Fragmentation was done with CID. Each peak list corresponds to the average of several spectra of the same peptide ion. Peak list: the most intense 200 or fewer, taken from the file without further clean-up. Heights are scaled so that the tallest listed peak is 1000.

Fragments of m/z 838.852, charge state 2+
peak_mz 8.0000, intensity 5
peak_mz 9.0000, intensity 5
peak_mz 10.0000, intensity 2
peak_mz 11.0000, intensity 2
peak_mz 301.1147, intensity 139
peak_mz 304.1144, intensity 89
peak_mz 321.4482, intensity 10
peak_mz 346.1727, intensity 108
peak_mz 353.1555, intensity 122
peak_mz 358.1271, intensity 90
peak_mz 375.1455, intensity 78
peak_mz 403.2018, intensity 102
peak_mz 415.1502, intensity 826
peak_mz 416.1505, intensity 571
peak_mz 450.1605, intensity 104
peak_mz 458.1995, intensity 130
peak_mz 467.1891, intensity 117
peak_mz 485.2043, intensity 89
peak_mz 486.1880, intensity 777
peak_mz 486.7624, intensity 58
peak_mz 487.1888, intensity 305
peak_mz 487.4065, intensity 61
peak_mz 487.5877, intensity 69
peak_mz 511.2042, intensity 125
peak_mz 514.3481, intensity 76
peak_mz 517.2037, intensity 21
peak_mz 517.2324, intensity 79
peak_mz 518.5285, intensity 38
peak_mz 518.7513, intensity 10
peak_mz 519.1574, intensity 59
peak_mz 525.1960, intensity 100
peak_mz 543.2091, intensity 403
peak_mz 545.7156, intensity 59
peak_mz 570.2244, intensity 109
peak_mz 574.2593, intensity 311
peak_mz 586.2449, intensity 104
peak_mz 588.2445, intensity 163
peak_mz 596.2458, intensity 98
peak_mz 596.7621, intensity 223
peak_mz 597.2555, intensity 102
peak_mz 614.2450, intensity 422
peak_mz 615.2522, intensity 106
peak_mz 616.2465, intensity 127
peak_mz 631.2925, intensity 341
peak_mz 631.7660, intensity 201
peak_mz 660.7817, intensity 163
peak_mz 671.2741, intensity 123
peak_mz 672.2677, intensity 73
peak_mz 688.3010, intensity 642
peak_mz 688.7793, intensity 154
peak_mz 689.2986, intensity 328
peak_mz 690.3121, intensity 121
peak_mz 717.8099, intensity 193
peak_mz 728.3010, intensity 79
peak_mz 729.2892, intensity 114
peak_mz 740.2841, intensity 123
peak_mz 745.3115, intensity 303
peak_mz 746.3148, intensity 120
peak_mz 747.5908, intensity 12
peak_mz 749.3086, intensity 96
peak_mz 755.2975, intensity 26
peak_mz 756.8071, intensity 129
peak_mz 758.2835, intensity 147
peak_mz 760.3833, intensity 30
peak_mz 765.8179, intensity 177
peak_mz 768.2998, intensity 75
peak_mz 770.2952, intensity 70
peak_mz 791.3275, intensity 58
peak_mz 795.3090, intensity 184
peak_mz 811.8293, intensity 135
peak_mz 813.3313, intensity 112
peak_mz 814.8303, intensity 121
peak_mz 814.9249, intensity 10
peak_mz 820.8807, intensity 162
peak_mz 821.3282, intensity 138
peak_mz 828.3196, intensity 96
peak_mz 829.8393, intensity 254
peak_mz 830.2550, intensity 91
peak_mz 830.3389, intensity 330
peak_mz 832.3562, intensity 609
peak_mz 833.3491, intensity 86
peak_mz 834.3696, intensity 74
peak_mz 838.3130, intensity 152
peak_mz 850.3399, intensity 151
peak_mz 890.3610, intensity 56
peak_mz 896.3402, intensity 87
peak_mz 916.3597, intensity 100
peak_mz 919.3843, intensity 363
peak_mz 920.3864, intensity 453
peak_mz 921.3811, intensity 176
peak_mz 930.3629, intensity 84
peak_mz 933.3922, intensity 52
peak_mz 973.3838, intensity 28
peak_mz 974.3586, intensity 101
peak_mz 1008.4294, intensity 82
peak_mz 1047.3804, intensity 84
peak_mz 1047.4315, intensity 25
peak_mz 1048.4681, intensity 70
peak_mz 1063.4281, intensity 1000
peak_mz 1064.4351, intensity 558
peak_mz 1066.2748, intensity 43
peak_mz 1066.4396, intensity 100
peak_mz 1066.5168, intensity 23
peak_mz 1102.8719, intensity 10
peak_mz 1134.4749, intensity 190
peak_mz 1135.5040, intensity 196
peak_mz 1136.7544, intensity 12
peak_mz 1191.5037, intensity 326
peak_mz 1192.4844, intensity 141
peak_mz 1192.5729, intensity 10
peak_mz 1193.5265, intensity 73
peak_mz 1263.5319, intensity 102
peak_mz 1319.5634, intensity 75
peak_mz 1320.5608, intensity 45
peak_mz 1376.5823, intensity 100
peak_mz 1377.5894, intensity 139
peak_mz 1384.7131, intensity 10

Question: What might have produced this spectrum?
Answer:
  [Acetyl]-SGGGGGAGAGSSSGGGGGGGGGGR | 99%

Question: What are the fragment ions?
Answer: b4 301.1147, y4 346.1727, b5 358.1271, y5 403.2018, b6 415.1502, a7 458.1995, b7 486.1880, b7 isotope 487.1888, y7 517.2324, b8-H2O 525.1960, b8 543.2091, y8 574.2593, a9 586.2449, y17++ 596.2458, b9 614.2450, b9 isotope 615.2522, y9 631.2925, y18++ 631.7660, b10 671.2741, b10 isotope 672.2677, y10 688.3010, y20++ 688.7793, y10 isotope 689.2986, y10 2nd isotope 690.3121, y11-NH3 728.3010, b11-H2O 740.2841, y11 745.3115, y11 isotope 746.3148, b11 758.2835, y23-NH3++ 765.8179, parent-H2O++ 829.8393, parent-NH3++ 830.3389, y12 832.3562, y12 isotope 833.3491, y13 919.3843, y15 1063.4281, y15 isotope 1064.4351, y16 1134.4749, y17 1191.5037, y19 1319.5634, y19 isotope 1320.5608, y20 1376.5823, y20 isotope 1377.5894

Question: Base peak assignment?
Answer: m/z 1063.4281 = y15; the last 15 residues (GSSSGGGGGGGGGGR), charge 1+.

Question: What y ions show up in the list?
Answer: y4, y5, y7, y8, y9, y10, y11, y12, y13, y15, y16, y17, y18, y19 and y20.

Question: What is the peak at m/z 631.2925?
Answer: The ion y9 gives the peak at m/z 631.2925; it corresponds to the last 9 residues (GGGGGGGGR), charge 1+.